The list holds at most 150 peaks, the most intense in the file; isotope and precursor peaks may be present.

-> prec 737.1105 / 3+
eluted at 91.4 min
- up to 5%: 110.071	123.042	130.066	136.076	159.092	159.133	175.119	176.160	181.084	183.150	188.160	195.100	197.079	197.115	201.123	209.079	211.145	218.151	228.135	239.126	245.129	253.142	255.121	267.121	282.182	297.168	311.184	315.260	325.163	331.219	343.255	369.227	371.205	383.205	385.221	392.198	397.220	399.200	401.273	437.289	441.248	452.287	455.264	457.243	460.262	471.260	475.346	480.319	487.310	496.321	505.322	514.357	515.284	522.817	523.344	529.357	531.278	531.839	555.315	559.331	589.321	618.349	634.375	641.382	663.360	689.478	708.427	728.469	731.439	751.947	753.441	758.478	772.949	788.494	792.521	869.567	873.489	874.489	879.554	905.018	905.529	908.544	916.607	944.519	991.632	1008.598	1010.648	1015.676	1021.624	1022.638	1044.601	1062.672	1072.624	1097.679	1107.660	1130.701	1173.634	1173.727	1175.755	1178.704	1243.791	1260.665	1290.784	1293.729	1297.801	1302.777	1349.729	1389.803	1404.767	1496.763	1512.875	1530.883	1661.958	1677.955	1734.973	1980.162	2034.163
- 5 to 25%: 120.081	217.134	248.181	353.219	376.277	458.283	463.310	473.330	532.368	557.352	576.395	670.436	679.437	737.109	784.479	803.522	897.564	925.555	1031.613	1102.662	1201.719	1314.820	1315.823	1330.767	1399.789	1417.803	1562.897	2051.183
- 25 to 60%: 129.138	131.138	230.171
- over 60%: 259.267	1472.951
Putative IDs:
- (tmt)-TEVK(tmt)DAVESIFGVK(tmt) | fairly confident, 90%
Error: +5.5 ppm; Explained intensity: 34%; Bonds covered: 13 of 13; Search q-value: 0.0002; Species: Bacillus subtilis; Observed mass: 2208.310 Da; Order not shown by the fragments: none
Peaks accounted for: 120.081 (immonium F) | 129.138 (reporter) | 131.138 (reporter) | 230.171 (whole tag) | 331.219 (b1) | 376.277 (y1) | 460.262 (b2) | 475.346 (y2) | 514.357 (y3-H2O) | 532.368 (y3) | 559.331 (b3) | 679.437 (y4) | 731.439 (p-NH3^3) | 737.109 (p^3) | 792.521 (y5) | 879.554 (y6) | 1008.598 (y7) | 1031.613 (b5) | 1102.662 (b6) | 1107.660 (y8) | 1173.727 (a7) | 1178.704 (y9) | 1201.719 (b7) | 1293.729 (y10) | 1302.777 (a8) | 1330.767 (b8) | 1389.803 (a9) | 1399.789 (b9-H2O) | 1417.803 (b9) | 1512.875 (b10-H2O) | 1530.883 (b10) | 1677.955 (b11) | 1734.973 (b12)
Probable second peptide in the scan: (tmt)-LDVINLISK(tmt) (2+, m/z 736.98): 458.283 (b2) | 463.310 (y2) | 557.352 (b3) | 576.395 (y3) | 670.436 (b4) | 689.478 (y4) | 784.479 (b5) | 803.522 (y5) | 897.564 (b6) | 916.607 (y6) | 1010.648 (b7) | 1015.676 (y7) | 1097.679 (b8) | 1130.701 (y8)

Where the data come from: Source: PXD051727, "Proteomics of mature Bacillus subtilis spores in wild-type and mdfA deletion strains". Material from Bacillus subtilis PY79 was analysed. Sample details: strain: PY79; material: mature spores; extract: high pH reversed-phase peptide fraction; fraction: 7. The sample was digested using trypsin. These spectra were measured on Orbitrap Fusion.